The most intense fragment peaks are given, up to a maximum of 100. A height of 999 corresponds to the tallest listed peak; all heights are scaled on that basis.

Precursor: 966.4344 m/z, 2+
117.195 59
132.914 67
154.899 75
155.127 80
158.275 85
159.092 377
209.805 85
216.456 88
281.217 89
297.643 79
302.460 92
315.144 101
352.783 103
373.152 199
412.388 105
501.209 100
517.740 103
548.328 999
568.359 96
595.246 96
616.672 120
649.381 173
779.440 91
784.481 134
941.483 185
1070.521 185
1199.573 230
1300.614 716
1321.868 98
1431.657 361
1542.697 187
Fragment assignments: 155.127 (y1 +K[Label:13C(6)15N(2)]); 548.328 (y6); 649.381 (y7 +T); 941.483 (y9 +EY); 1070.521 (y10 +E); 1199.573 (y11 +E); 1300.614 (y12 +T); 1431.657 (y13 +M); 373.152 (b3 +DAW); 501.209 (b4 +Q); 1542.697 (y14-NH3); 315.144 (WQ internal); 159.092 (immonium W)
ID: DAWQMTEEEYTPPAGAK[Label:13C(6)15N(2)] (99%)
PTMs: a heavy SILAC label on K17 | Chemical formula: C78[13C]6H122N18[15N]2O30S | Monoisotopic mass: 1930.8498 Da | Mass error: +2.3 ppm | Share of listed intensity explained: 70% | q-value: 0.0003 | Neutral mass: 1930.854 Da | Residues the ladder does not order: D1-W3, E9-Y10, P12-A16

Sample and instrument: The sample analysed here came from Homo sapiens. Sample details: strain: Jurkat T cells with heavy-labelled Raji B cells; material: PD-1-OST affinity-purified complexes from cell lysate; extract: Strep-Tactin affinity purification. Cleaved with trypsin. Instrument for these spectra: Orbitrap Fusion Lumos. Charge deconvolution was applied to those fragments whose charge was readable.